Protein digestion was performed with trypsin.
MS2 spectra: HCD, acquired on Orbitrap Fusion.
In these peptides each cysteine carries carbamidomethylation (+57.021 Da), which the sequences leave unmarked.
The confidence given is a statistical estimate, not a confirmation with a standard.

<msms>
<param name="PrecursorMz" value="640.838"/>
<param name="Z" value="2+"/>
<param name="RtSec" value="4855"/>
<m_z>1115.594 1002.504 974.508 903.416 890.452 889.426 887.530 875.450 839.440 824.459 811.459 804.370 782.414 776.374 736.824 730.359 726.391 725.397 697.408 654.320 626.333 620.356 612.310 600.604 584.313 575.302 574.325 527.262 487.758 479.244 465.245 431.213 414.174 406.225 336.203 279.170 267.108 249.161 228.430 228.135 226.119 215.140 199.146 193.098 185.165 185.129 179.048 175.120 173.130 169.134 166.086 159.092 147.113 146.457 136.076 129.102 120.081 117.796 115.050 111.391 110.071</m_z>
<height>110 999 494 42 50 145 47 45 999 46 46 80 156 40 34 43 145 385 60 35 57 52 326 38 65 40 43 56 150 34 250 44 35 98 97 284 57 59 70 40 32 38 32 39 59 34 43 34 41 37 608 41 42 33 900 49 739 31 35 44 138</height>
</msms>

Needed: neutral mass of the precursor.
1279.661 Da, which is the difference m/z − 1.00728 multiplied by 2.

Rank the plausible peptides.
{"VVHEFIGGYIF": "99%"}

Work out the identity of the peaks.
- immonium H, 110.071
- internal-GG, 115.050
- immonium F, 120.081
- immonium Y, 136.076
- y1, 166.086
- b2, 199.146
- internal-IGG, 228.135
- internal-HE, 267.108
- y2, 279.170
- b3, 336.203
- internal-HEF, 414.174
- b4, 465.245
- internal-HEFI, 527.262
- b5, 612.310
- b6, 725.397
- b7, 782.414
- b8, 839.440
- a9, 974.508
- b9, 1002.504
- b10, 1115.594

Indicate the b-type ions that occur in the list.
b2, b3, b4, b5, b6, b7, b8, b9 and b10.

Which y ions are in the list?
y1 and y2.

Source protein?
FERM domain containing kindlin 2 (Fermt2, A0A8I6G699), residues 892 to 902 (other genes whose proteins hold it: 1).